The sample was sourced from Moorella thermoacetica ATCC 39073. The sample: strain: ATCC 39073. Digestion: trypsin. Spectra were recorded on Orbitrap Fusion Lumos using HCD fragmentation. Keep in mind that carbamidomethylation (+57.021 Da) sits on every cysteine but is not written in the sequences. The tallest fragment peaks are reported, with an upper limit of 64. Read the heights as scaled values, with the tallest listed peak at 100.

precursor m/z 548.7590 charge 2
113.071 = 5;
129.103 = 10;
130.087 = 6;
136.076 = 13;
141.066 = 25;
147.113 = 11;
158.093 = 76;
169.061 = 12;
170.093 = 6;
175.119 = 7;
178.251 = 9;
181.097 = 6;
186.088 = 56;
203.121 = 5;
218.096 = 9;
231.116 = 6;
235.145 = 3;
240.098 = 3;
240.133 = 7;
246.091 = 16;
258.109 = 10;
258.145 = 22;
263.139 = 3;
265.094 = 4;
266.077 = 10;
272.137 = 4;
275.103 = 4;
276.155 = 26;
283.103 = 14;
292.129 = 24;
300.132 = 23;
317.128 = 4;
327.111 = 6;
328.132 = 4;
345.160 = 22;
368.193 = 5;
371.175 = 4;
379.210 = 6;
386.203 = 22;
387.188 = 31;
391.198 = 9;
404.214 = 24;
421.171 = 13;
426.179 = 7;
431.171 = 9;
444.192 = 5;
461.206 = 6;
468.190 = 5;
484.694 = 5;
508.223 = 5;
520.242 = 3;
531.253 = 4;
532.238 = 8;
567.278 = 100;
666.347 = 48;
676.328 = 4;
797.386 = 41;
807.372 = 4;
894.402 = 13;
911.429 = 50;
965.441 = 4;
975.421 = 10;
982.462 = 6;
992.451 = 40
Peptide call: NANMVYQEK
Match confidence: 99%
Calculated monoisotopic mass: 1095.5019 Da; Mass error: +1.4 ppm; Matched intensity: 79%; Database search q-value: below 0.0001
Identified fragments: 129.103 y_1-H2O+; 130.087 y_1-NH3+; 136.076 Y immonium; 147.113 y_1+; 158.093 a_2+; 169.061 b_2-NH3+; 186.088 b_2+; 203.121 int. MV-CO; 218.096 int. NM-CO; 231.116 int. MV; 235.145 int. VY-CO; 240.098 int. QE-H2O; 246.091 int. NM; 258.109 int. QE; 258.145 y_2-H2O+; 263.139 int. VY; 272.137 a_3+; 276.155 y_2+; 283.103 b_3-NH3+; 292.129 int. YQ; 300.132 b_3+; 317.128 int. ANM; 345.160 int. NMV; 386.203 y_3-H2O+; 387.188 y_3-NH3+; 391.198 int. VYQ; 404.214 y_3+; 421.171 int. YQE; 431.171 b_4+; 508.223 int. NMVY; 520.242 int. VYQE; 567.278 y_4+; 666.347 y_5+; 797.386 y_6+; 894.402 y_7-NH3+; 911.429 y_7+; 965.441 y_8-NH3+; 982.462 y_8+